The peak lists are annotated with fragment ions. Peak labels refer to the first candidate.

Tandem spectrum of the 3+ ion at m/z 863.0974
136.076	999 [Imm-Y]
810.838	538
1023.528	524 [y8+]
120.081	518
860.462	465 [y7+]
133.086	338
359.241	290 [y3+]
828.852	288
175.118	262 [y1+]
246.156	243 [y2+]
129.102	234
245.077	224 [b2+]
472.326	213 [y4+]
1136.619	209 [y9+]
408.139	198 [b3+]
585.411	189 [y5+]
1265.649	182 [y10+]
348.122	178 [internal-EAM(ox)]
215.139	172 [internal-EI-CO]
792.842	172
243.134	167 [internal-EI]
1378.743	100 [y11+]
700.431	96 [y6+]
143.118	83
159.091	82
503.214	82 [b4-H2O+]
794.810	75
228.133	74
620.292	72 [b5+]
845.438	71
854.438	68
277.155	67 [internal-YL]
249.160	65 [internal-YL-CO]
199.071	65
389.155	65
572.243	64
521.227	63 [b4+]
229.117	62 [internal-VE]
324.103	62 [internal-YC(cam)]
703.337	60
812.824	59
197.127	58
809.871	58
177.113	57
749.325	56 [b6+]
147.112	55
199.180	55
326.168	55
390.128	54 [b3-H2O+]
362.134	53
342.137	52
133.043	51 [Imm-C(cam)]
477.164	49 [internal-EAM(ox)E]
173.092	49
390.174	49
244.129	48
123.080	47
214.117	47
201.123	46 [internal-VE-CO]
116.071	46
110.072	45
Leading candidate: EDYLVEAM(ox)EILELYC(cam)DLLLAR
Match confidence: confident, 99%
Alternatives: -
Chemical formula: C115H183N25O38S2
Calculated monoisotopic mass: 2586.2597 Da
Error: +4.1 ppm
Intensity explained: 60%
Bonds covered: 16 of 20
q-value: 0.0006
Organism: Homo sapiens
Order taken from the database: E1-D2, A7-I10

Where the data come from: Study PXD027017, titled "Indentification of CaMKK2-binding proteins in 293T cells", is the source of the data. Sample species: Homo sapiens. The sample: strain: HEK293T; material: cells; genotype: overexpression of Flag-CaMKK2; treatment: pull-down with bait Flag-CaMKK2; extract: anti-Flag immunoprecipitate. Digested with trypsin. The peptide ions were fragmented by HCD; the mass spectrometer was Q Exactive.